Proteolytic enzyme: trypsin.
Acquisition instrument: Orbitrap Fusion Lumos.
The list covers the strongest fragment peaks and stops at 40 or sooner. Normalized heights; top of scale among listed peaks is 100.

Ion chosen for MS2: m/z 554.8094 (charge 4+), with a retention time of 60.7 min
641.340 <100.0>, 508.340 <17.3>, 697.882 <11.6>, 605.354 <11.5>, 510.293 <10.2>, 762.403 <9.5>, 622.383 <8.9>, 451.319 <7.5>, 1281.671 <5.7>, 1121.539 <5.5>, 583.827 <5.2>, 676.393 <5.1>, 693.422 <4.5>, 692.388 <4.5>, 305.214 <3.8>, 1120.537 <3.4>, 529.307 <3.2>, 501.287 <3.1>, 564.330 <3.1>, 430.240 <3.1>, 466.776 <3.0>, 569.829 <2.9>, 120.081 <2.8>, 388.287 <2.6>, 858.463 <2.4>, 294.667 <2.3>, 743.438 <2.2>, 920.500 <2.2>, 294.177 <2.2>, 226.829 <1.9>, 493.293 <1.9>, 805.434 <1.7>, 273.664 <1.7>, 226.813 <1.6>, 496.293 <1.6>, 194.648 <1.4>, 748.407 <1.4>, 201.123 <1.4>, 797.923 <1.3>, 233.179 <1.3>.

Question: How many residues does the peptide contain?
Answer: 15 residues.

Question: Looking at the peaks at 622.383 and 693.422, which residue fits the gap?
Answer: Between the peaks lies a gap of 71.039, matching alanine (A), for which the residue mass is 71.037.

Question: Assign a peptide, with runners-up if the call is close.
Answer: [TMTpro]-LRGETASFDIEANGK[TMTpro] (secure)

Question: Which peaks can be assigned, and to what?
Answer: 451.319 y1, 508.340 y2, 622.383 y3, 693.422 y4, 466.776 b6++, 510.293 b7++, 583.827 b8++, 1281.671 b9, 641.340 b9++, 697.882 b10++, 762.403 b11++, 797.923 b12++, 605.354 y3-NH3, 676.393 y4-NH3, 805.434 y5-NH3, 743.438 b4-NH3, 501.287 b7-H2O++, 120.081 immonium F, 305.214 cleaved tag

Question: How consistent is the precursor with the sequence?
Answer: The calculated value is m/z 554.8096, and the resulting error is -0.4 ppm.

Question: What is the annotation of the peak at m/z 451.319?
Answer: m/z 451.319 = y1; the last residue (K), charge 1+.

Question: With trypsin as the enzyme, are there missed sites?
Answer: The number of missed sites is 1: after R2.

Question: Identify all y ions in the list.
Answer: y1, y2, y3 and y4.